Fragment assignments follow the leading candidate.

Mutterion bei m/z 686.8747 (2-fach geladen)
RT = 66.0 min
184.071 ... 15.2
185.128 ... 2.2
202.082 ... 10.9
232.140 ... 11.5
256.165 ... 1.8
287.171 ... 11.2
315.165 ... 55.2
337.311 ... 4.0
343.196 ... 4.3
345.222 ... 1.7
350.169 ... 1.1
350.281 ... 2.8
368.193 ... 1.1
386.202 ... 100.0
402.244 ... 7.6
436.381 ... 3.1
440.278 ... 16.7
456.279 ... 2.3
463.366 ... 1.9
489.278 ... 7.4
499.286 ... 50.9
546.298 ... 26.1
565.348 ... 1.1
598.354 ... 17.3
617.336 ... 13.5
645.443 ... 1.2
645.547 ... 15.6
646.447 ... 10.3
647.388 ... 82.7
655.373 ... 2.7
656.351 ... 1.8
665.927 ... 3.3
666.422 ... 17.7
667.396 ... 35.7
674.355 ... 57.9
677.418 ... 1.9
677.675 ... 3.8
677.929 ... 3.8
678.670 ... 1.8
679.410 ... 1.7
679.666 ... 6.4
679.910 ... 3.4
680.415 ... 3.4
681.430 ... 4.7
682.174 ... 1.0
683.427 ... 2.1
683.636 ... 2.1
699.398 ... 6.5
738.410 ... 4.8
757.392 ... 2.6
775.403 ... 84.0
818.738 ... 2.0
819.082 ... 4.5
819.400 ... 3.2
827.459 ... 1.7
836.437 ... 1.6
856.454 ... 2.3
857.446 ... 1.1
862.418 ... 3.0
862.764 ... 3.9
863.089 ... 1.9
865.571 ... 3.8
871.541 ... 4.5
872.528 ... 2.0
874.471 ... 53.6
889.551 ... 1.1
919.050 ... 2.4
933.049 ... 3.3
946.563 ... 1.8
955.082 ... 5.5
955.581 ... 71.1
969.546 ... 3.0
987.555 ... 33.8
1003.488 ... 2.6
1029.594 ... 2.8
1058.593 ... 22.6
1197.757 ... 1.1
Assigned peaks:
mz,ion
184.071,b2-H2O
185.128,int. AL
202.082,b2
232.140,y2
256.165,int. ALA
287.171,a3
315.165,b3
345.222,y3
368.193,b4-H2O
386.202,b4
402.244,y4
489.278,y5
499.286,b5
546.298,y6
598.354,b6
617.336,y7
656.351,y8-H2O
674.355,y8
699.398,b7
738.410,b8-H2O
757.392,y9-H2O
775.403,y9
827.459,b9
856.454,y10-H2O
857.446,y10-NH3
874.471,y10
969.546,y11-H2O
987.555,y11
1058.593,y12
Sequence: [Carbamyl]-SALALVTGAGSGIGR (probable)
Chemical formula: C57H101N19O20 | Matched intensity: 63% | Source protein: (3R)-3-hydroxyacyl-CoA dehydrogenase (HSD17B8, Q92506) | Location: 11-25 | Taxon: Homo sapiens | Stretches of unproven order: S1-A2, G14-R15

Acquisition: The sample derives from Homo sapiens. Recorded for this sample: strain: BT-474; material: cultured breast cancer cells; extract: full proteome, hydrophilic strong anion exchange fractionation; fraction: 1. Proteolysis: trypsin. Precursor fragmentation: HCD.